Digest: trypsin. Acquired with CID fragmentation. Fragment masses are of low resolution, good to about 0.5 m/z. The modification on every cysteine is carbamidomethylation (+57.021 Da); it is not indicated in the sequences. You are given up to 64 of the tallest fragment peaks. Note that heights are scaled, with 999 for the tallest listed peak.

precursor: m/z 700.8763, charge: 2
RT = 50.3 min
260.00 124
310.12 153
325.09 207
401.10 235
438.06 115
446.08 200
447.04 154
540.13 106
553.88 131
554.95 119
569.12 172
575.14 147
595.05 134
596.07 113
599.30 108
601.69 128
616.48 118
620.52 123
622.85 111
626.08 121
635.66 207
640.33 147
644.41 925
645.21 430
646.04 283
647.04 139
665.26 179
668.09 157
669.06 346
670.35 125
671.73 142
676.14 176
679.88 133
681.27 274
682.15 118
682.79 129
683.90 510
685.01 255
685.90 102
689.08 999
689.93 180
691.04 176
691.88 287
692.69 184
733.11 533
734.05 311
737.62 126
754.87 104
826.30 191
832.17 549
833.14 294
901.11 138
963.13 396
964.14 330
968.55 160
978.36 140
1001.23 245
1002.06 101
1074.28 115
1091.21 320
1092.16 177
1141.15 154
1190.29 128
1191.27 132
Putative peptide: LPVQMVSAEGELK
Estimated confidence: 0.99
Share of listed intensity explained: 39% | Backbone bonds with an ion: 9 of 12 | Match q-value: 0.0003 | Measured neutral mass: 1399.738 Da
Explained peaks: 260.00 y2+, 446.08 y4+, 575.14 y5+, 733.11 y7+, 832.17 y8+, 963.13 y9+, 1091.21 y10+, 1190.29 y11+, 644.41 y12++, 310.12 b3+, 438.06 b4+, 569.12 b5+, 668.09 b6+, 826.30 b8+, 1141.15 b11+, 1074.28 y10-NH3+, 691.88 precursor-H2O++, 734.05 y7+ isotope, 833.14 y8+ isotope, 1092.16 y10+ isotope